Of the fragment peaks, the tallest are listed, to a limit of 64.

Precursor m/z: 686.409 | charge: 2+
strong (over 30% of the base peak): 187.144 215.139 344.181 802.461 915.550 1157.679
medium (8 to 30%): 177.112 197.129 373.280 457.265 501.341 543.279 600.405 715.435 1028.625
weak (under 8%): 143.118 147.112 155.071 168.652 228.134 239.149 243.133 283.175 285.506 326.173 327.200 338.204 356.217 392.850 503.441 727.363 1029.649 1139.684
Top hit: TIEILSDVQLIK
ID confidence: very strong, 99%
Elemental formula: C62H110N14O20
Monoisotopic mass: 1370.8021 Da
Bond coverage: 9 of 11
Observed mass: 1370.803 Da
Cleavage: one end was not made by the enzyme
Peak labels: 147.112 [y1] | 187.144 [a2] | 197.129 [b2-H2O] | 215.139 [b2] | 228.134 [internal VQ] | 243.133 [internal IE] | 326.173 [b3-H2O] | 338.204 [internal IEI-H2O] | 344.181 [b3] | 356.217 [internal IEI] | 373.280 [y3] | 457.265 [b4] | 501.341 [y4] | 600.405 [y5] | 715.435 [y6] | 802.461 [y7] | 915.550 [y8] | 1028.625 [y9] | 1157.679 [y10]

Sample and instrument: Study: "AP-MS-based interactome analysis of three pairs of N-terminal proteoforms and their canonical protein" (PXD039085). This sample is of Homo sapiens origin. Conditions of this sample: strain: HEK293T; material: cells (anti-FLAG pull-down from lysate); treatment: bait PAIP1-FLAG canonical (full-length). The proteins underwent trypsin digestion. Fragment spectra were generated by HCD and measured on Q Exactive HF.